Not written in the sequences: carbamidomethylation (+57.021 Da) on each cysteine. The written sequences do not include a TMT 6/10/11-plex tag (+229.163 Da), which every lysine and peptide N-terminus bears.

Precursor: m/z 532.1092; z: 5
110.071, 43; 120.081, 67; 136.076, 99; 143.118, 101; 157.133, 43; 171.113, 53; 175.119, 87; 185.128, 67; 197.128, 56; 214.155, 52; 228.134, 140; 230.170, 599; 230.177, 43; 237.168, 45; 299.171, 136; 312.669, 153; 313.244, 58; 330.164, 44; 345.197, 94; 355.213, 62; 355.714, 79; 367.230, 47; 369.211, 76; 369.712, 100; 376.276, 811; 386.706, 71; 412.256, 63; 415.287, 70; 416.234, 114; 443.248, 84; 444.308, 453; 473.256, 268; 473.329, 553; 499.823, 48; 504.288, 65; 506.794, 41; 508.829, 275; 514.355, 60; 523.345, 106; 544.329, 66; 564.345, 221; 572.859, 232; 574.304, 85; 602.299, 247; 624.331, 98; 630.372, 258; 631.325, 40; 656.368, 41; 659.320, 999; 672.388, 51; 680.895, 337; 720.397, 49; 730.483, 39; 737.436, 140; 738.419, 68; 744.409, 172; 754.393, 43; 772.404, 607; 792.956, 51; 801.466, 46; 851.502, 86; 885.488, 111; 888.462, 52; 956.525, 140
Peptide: DAGEGLLAVQITDQEGKPK (99%)
Modified residues: only the fixed ones
Chemical formula: C108[13C]12H201N26[15N]3O37
Monoisotopic mass: 2655.5052 Da
Share of listed intensity explained: 81%
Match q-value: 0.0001
Measured neutral mass: 2655.510 Da
Order not shown by the fragments: G16-K17
Peak assignments:
* 376.276 = y1+
* 473.329 = y2+
* 237.168 = y2++
* 444.308 = y4++
* 508.829 = y5++
* 572.859 = y6++
* 630.372 = y7++
* 680.895 = y8++
* 737.436 = y9++
* 801.466 = y10++
* 345.197 = b1+
* 416.234 = b2+
* 473.256 = b3+
* 602.299 = b4+
* 659.320 = b5+
* 772.404 = b6+
* 885.488 = b7+
* 956.525 = b8+
* 499.823 = y5-H2O++
* 564.345 = y6-NH3++
* 672.388 = y8-NH3++
* 792.956 = y10-NH3++
* 754.393 = b6-H2O+
* 574.304 = a4+
* 631.325 = a5+
* 744.409 = a6+
* 143.118 = int. GL-CO
* 157.133 = int. LA-CO
* 171.113 = int. GL
* 185.128 = int. LA
* 228.134 = int. VQ
* 299.171 = int. AVQ
* 330.164 = int. ITD
* 412.256 = int. LAVQ
* 415.287 = int. GK
* 544.329 = int. EGK
* 230.170 = cleaved tag

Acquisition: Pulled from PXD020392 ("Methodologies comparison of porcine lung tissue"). The sample is from Sus scrofa domesticus. Experimental condition: material: lung tissue; tmt mix: control and hydrogen sulfide inhalation lung samples; fraction: fraction 4. Proteins were cut into peptides with trypsin. The spectra come from Orbitrap Fusion Lumos, and fragmentation was by HCD.